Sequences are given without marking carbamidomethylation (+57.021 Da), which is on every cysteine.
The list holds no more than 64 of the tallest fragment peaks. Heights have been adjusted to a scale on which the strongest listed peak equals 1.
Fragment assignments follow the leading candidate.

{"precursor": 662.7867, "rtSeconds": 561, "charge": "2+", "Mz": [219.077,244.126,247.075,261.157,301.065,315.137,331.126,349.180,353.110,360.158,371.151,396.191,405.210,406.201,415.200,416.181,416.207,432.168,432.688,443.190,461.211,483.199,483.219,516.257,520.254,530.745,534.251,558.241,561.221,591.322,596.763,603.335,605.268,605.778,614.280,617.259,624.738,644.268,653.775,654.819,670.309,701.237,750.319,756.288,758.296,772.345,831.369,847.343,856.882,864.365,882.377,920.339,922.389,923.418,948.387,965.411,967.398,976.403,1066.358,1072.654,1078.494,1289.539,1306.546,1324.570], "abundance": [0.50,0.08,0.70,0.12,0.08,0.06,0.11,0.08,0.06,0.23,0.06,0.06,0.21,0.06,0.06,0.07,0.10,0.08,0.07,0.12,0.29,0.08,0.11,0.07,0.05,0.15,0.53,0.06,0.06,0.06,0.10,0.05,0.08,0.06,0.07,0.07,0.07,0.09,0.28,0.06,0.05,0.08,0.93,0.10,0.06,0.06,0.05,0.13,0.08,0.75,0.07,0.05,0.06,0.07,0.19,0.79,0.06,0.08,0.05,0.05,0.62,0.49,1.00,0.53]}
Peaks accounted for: 219.077 (a2), 244.126 (y2-NH3), 247.075 (b2), 261.157 (y2), 331.126 (internal NSE), 360.158 (b3), 405.210 (y4), 432.168 (internal TNSE), 432.688 (y8++), 443.190 (b4-H2O), 461.211 (b4), 483.219 (y9++), 530.745 (y10-H2O++), 534.251 (y5), 596.763 (y11-NH3++), 605.268 (y11++), 644.268 (b6-H2O), 653.775 (prec-H2O++), 750.319 (y7), 847.343 (y8-NH3), 864.365 (y8), 948.387 (y9-NH3), 965.411 (y9), 1078.494 (y10), 1324.570 (prec)
Leading candidate: DMLTNSEEGSNK, 0.99
Mods: none | Formula: C51H85N15O24S | Mass error: -1.8 ppm | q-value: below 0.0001 | Protein match: ATP-dependent (S)-NAD(P)H-hydrate dehydratase (NNR2, P36059) | Location: 232-243 | Organism: Saccharomyces cerevisiae

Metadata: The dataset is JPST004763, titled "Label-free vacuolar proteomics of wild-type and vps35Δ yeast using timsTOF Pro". The material is from Saccharomyces cerevisiae. Proteolytic enzyme: trypsin. Recorded on timsTOF Pro.